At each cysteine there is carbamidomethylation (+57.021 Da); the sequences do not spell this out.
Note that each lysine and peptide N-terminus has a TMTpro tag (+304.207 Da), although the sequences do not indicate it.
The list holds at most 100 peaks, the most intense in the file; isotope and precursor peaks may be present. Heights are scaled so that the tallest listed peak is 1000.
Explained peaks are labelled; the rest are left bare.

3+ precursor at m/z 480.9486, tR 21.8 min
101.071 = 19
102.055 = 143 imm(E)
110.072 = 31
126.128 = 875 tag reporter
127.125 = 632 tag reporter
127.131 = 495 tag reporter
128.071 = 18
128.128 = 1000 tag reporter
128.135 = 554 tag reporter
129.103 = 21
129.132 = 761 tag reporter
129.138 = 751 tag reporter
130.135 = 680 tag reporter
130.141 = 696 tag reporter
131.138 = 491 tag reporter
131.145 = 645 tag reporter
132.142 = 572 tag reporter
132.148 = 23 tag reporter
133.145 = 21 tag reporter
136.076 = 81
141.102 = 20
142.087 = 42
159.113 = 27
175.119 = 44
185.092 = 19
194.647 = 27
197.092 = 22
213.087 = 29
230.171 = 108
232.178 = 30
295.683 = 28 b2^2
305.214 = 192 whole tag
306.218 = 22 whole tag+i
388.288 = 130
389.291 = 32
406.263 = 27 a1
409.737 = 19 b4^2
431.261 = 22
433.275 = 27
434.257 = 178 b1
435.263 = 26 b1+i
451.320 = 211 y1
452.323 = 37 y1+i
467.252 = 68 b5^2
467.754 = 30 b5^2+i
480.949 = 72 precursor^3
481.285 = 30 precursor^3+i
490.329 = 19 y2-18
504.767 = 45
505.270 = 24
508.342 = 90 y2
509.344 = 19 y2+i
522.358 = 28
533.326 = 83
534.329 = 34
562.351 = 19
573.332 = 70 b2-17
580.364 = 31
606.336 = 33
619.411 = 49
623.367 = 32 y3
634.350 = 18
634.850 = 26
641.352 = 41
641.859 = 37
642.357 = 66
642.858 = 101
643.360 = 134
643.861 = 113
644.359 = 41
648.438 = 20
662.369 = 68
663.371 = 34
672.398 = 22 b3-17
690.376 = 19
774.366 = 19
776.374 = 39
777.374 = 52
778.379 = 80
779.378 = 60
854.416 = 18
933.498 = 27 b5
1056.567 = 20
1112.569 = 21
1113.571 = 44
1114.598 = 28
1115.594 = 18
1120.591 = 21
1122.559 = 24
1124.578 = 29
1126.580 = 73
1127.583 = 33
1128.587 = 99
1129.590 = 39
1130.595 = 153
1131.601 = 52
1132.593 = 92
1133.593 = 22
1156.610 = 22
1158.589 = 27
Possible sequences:
#1 ERVEDGK - 0.99
Molecular formula: C49[13C]14H107N13[15N]4O20 | Mass error: +0.7 ppm | Matched intensity: 77% | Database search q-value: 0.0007 | Order not fixed by the main ion series: V3-E4

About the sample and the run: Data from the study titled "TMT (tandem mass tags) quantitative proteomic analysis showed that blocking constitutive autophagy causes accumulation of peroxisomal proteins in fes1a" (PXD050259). Derived from Arabidopsis thaliana. Conditions of this sample: material: seedlings; medium: MS solid medium. Protein cleavage by trypsin. Acquisition: HCD on Q Exactive HF.